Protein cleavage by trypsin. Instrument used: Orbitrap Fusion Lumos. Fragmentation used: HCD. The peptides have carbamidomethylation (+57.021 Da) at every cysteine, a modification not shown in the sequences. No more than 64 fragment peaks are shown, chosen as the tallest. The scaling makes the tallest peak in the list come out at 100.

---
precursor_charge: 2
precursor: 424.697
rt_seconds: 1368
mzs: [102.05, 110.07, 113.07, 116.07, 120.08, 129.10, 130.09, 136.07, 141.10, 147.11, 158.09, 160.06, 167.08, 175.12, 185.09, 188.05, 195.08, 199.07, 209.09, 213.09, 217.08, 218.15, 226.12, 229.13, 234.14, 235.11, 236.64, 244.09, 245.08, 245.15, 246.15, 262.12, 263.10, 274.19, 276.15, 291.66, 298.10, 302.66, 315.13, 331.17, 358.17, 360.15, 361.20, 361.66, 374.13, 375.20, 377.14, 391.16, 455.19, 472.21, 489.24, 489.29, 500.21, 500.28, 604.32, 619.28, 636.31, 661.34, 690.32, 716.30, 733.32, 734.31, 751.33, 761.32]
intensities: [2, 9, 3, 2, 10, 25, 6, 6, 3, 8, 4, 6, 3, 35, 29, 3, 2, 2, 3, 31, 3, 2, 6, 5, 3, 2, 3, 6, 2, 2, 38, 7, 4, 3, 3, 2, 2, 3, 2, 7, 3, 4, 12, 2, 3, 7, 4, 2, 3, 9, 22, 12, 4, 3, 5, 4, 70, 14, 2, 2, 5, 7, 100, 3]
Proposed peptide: PDFNEAR (confidence 99%)
Modified residues: none
Elemental formula: C36H53N11O13
Theoretical neutral mass: 847.3824 Da
Explained intensity: 69%
Bonds covered: 6 of 6
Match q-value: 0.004
Observed mass: 847.379 Da
What each peak is: 751.33 y6; 636.31 y5; 246.15 y2; 175.12 y1; 213.09 b2; 185.09 a2; 489.24 y4; 120.08 immonium F; 472.21 y4-NH3; 375.20 y3; 262.12 internal-FN; 734.31 y6-NH3; 244.09 internal-NE; 733.32 y6-H2O; 229.13 y2-NH3; 158.09 y1-NH3; 360.15 b3; 263.10 internal-DF; 619.28 y5-NH3; 377.14 internal-DFN; 358.17 y3-NH3; 235.11 internal-DF-CO; 195.08 b2-H2O; 102.05 immonium E; 391.16 internal-FNE; 315.13 internal-NEA